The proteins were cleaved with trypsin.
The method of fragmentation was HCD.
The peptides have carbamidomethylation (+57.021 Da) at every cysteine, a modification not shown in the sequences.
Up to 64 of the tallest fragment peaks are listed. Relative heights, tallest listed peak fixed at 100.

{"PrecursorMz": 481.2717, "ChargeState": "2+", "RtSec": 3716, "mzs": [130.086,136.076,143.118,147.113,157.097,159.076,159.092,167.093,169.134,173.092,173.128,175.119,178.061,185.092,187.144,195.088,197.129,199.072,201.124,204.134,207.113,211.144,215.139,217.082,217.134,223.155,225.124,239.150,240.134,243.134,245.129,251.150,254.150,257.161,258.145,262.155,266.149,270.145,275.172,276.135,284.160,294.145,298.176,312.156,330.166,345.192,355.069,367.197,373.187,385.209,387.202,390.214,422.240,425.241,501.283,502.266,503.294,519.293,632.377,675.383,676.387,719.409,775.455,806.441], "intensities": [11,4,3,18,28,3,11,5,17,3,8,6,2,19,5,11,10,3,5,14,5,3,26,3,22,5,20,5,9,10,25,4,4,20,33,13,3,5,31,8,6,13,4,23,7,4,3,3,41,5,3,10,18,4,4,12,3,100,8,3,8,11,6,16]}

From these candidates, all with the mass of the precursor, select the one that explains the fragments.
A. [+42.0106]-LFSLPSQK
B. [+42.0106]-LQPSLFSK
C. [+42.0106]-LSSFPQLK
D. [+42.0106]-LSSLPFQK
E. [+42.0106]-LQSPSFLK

[+42.0106]-LSSLPFQK, listed as D. Number of matched b and y ions: 4 for A, 3 for B, 6 for C, 9 for D and 3 for E.

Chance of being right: 99%
Labelled peaks: 147.11 y1 | 275.17 y2 | 422.24 y3 | 519.29 y4 | 632.38 y5 | 719.41 y6 | 806.44 y7 | 243.13 b2 | 330.17 b3 | 130.09 y1-NH3 | 257.16 y2-H2O | 258.15 y2-NH3 | 501.28 y4-H2O | 502.27 y4-NH3 | 225.12 b2-H2O | 312.16 b3-H2O | 425.24 b4-H2O | 215.14 a2 | 173.13 SL-CO internal | 201.12 SL internal | 211.14 LP internal | 217.13 PF-CO internal | 245.13 PF internal | 276.14 FQ internal | 298.18 SLP internal | 373.19 PFQ internal | 385.21 SSLP internal